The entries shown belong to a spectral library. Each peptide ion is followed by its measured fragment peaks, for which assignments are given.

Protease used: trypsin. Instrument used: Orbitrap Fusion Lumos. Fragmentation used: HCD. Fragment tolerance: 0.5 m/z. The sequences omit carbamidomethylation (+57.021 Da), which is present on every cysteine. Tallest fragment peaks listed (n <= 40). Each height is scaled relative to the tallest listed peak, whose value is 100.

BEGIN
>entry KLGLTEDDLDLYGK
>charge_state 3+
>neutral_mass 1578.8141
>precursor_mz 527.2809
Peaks
  1100.67;14 = b10
  939.54;8 = y8 M+1
  938.47;29 = y8
  920.38;9
  874.47;12
  873.53;54 = b8 M+1
  872.49;100 = b8
  855.50;8 = b8-H2O M+1
  854.43;14 = b8-H2O
  824.47;12 = y7 M+1
  823.45;28 = y7
  758.44;8 = b7 M+1
  757.37;21 = b7
  709.46;20
  708.47;26 = y6
  642.37;17 = b6
  624.37;6 = b6-H2O
  614.39;6 = a6
  597.37;8
  596.30;37 = y5 M+1
  595.31;100 = y5
  577.14;12
  514.31;6
  513.40;12 = b5
  496.33;7
  495.36;22 = b5-H2O
  481.29;12 = y4 M+1
  480.33;43 = y4
  413.14;10
  412.27;28 = b4 or y7^2
  383.29;8
  368.25;11 = y3 M+1
  367.22;56 = y3
  344.23;8
  299.11;9 = b3
  231.26;7
  229.19;11
  204.14;45 = y2
  203.09;6
  201.15;15
END
Est. probability: 0.99

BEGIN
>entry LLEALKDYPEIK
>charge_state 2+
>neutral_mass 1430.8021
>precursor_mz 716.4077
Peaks
  1170.62;17
  1167.57;18
  1166.55;21
  1118.62;24
  1053.43;51
  1048.52;25
  1035.42;17
  1005.48;20 = y8
  906.43;39
  892.47;23 = y7
  862.48;27
  819.41;18
  811.42;20
  806.37;33
  805.43;100
  783.50;19 = b7
  733.48;16
  708.35;21
  699.49;16
  660.30;28
  649.50;27 = y5
  621.31;16
  620.32;31
  609.28;21
  603.46;21 = y10^2
  594.42;24
  526.28;16
  507.35;18
  486.39;35 = y4
  456.33;18
  427.36;19 = b4
  379.15;47
  340.28;19
  266.05;39
  262.12;27
  242.12;21 = y2-H2O
  235.16;18
  227.08;17
  226.07;23
  199.24;20 = a2
END
Est. probability: 0.98